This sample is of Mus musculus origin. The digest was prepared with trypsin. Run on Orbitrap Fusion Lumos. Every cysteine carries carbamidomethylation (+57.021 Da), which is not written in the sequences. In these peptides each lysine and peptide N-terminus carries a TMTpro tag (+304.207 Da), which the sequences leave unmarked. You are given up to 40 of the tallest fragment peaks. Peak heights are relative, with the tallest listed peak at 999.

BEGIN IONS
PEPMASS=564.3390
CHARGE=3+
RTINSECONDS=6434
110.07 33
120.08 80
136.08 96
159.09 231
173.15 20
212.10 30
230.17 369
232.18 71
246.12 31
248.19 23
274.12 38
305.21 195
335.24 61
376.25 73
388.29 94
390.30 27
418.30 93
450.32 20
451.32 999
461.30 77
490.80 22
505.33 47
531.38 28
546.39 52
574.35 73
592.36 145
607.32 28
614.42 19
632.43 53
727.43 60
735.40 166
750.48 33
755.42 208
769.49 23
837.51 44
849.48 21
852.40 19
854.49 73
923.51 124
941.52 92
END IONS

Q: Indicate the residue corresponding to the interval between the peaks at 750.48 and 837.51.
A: Here the gap is 87.03, a match for serine (S) with its residue mass of 87.03.

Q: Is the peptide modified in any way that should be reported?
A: No.

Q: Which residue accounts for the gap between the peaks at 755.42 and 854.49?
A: Gap: 99.07 | Match: valine (V) | Residue mass: 99.07

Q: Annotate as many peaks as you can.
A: y1 451.32, y3 750.48, y4 837.51, b1 418.30, b2 505.33, b3 592.36, b4 755.42, b5 854.49, b6 941.52, y2-H2O 546.39, b3-H2O 574.35, b6-H2O 923.51, a1 390.30, a4 727.43, SW-CO internal 246.12, SW internal 274.12, Imm-Y 136.08, Imm-W 159.09, whole tag 305.21

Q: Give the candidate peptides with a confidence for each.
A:
- ISSYVSWIK [high]

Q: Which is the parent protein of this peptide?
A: E3 ubiquitin-protein ligase UBR4 (Ubr4, A2AN08), residues 1047 to 1055.

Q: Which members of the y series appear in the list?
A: y1, y3 and y4.

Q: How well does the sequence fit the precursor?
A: Referenced to the computed m/z of 564.3390, the error is 0.0 ppm.

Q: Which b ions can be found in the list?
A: b1, b2, b3, b4, b5 and b6.